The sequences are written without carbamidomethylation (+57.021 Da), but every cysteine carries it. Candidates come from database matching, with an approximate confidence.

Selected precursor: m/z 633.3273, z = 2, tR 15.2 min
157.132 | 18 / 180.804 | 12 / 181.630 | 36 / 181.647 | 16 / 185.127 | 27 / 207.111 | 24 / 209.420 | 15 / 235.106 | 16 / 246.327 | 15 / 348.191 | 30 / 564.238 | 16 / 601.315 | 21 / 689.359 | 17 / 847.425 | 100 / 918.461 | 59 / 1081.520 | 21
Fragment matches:
a2 157.132
b2 185.127
int(AY-CO) 207.111
int(AY) 235.106
b3 348.191
y7 689.359
y9 847.425
y10 918.461
y11 1081.520
Peptide call: LAYAGTGNNSAVK (confidence 90%)
Formula: C54H88N16O19; Calculated monoisotopic mass: 1264.6412 Da; Bonds covered: 4 of 12; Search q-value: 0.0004; Protein's organism: Saccharomyces cerevisiae; Observed mass: 1264.640 Da; Cleavage: one end was not made by the enzyme; Stretches of unproven order: L1-A2, G5-T6, G7-K13

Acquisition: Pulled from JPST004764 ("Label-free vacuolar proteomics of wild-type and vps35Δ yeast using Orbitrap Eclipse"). Sample organism: Saccharomyces cerevisiae. Experimental condition: strain: BY4741; material: isolated vacuoles; genotype: wild type; time: stationary phase. For digestion, trypsin was used. Instrument and fragmentation method: Orbitrap Eclipse, HCD.